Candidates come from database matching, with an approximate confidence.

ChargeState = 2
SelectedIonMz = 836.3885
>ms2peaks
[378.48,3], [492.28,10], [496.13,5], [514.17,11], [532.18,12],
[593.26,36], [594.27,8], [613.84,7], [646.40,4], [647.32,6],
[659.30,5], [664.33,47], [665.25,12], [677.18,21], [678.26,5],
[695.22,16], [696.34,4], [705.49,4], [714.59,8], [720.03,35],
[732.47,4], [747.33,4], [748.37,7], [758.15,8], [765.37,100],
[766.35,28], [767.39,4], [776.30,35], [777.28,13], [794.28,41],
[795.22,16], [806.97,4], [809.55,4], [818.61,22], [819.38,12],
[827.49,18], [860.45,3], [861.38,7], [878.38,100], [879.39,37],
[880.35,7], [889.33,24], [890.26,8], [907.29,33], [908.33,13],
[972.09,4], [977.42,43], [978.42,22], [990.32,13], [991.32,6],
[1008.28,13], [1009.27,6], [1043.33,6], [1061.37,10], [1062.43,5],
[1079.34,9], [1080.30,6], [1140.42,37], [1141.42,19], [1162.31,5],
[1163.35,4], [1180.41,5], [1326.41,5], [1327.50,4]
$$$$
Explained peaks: 492.28 = y5, 593.26 = y6 +T, 664.33 = y7 +A, 765.37 = y8 +T, 878.38 = y9 +I, 977.42 = y10 +V, 1140.42 = y11 +Y, 714.59 = y14²⁺ +TGE, 532.18 = b5, 695.22 = b6 +Y, 794.28 = b7 +V, 907.29 = b8 +I, 1008.28 = b9 +T, 1079.34 = b10 +A, 1180.41 = b11 +T, 646.40 = y7-H2O, 647.32 = y7-NH3, 747.33 = y8-H2O, 748.37 = y8-NH3, 860.45 = y9-H2O, 861.38 = y9-NH3, 514.17 = b5-H2O, 677.18 = b6-H2O, 776.30 = b7-H2O, 889.33 = b8-H2O, 990.32 = b9-H2O, 1061.37 = b10-H2O, 827.49 = precursor-H2O²⁺, 594.27 = y6 M+1, 665.25 = y7 M+1, 678.26 = b6-H2O M+1, 696.34 = b6 M+1, 777.28 = b7-H2O M+1, 795.22 = b7 M+1, 879.39 = y9 M+1, 890.26 = b8-H2O M+1, 908.33 = b8 M+1, 978.42 = y10 M+1, 991.32 = b9-H2O M+1, 1009.27 = b9 M+1, 1062.43 = b10-H2O M+1, 1080.30 = b10 M+1, 1141.42 = y11 M+1
Putative peptide: EDTGEYVITATNSSGK
Est. probability: 99%
Mods: none
Explained intensity: 83%
Bonds covered: 8 of 15
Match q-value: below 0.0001
From protein: non-specific serine/threonine protein kinase (BEMITA_LOCUS13833, A0A9P0AP93)
Protein's organism: Bemisia tabaci
Neutral mass: 1670.762 Da

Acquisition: Organism of origin: Bemisia tabaci. Sample details: material: whole adult insects; medium: cotton seedlings. Proteins were cut into peptides with trypsin. Recorded on LTQ Orbitrap Velos. MS2 resolution: low (0.5 m/z tolerance).